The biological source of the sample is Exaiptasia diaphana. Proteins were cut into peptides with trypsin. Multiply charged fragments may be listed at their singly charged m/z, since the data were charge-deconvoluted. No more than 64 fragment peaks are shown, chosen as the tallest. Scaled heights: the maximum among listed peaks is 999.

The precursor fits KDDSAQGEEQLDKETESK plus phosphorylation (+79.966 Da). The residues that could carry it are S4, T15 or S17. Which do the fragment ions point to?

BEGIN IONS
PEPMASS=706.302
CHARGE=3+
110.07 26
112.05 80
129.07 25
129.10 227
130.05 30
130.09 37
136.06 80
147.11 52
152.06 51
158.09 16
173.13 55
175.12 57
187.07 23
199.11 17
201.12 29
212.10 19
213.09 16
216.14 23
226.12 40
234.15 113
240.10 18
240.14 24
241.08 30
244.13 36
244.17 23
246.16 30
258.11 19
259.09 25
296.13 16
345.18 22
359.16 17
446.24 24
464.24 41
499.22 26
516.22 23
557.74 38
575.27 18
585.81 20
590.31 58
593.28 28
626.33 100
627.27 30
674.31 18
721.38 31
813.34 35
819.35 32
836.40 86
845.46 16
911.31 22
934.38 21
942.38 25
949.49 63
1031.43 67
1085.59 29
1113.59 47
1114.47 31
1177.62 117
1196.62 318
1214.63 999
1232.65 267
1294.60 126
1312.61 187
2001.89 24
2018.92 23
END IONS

Localization to S4 is in line with y4 at 464.24, y7 at 836.40 and y8 at 949.49; localization to T15 is not. The site that agrees with y2 at 234.15, y7 at 836.40 and y8 at 949.49 is S4 and not S17. The modified site is S4, giving KDDS[Phospho]AQGEEQLDKETESK.

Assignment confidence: 0.99
Ion assignments:
- y1-H2O, 129.10
- y1-NH3, 130.09
- y1, 147.11
- a2, 216.14
- b2-H2O, 226.12
- y2, 234.15
- b2, 244.13
- y3-H2O, 345.18
- b3, 359.16
- y4, 464.24
- b5-H3PO4, 499.22
- y5-H2O, 575.27
- y5, 593.28
- b6-H3PO4, 627.27
- y6, 721.38
- b8-H3PO4, 813.34
- y7, 836.40
- b8, 911.31
- b16++, 942.38
- y8, 949.49